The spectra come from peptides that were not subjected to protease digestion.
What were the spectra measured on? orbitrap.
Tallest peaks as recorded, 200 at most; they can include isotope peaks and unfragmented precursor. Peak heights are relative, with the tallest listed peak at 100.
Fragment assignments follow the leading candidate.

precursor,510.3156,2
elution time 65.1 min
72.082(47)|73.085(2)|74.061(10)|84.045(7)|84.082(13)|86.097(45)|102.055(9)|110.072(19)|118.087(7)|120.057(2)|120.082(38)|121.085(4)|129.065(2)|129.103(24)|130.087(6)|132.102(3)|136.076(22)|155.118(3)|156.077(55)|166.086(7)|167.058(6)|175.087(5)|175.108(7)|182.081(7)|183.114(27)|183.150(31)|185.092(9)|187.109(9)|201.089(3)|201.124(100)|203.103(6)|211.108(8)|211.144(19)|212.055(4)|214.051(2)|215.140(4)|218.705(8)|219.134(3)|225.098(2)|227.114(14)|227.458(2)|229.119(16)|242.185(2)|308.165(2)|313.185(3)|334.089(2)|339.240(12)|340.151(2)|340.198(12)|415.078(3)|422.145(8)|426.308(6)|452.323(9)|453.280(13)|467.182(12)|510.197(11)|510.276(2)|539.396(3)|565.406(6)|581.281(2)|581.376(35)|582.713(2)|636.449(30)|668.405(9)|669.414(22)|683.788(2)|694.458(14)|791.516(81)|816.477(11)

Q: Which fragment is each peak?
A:
* 156.077 = y1
* 227.114 = y2
* 340.198 = y3
* 453.280 = y4
* 581.376 = y5
* 694.458 = y6
* 791.516 = y7
* 229.119 = b2
* 211.108 = b2-H2O
* 308.165 = b3-H2O
* 102.055 = a1
* 201.124 = a2
* 183.150 = int(PL-CO)
* 211.144 = int(PL)
* 242.185 = int(LK)
* 339.240 = int(PLK)
* 426.308 = int(KILA)
* 452.323 = int(PLKI)
* 565.406 = int(PLKIL)
* 636.449 = int(PLKILA)
* 72.082 = V immonium
* 84.045 = E-H2O immonium
* 84.082 = K-NH3 immonium
* 86.097 = L/I immonium
* 110.072 = H immonium
* 73.085 = V immonium isotope

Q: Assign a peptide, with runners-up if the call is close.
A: EVPLKILAH, 99%

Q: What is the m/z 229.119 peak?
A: Assignment for m/z 229.119: b2, i.e. the first 2 residues (EV), charge 1+.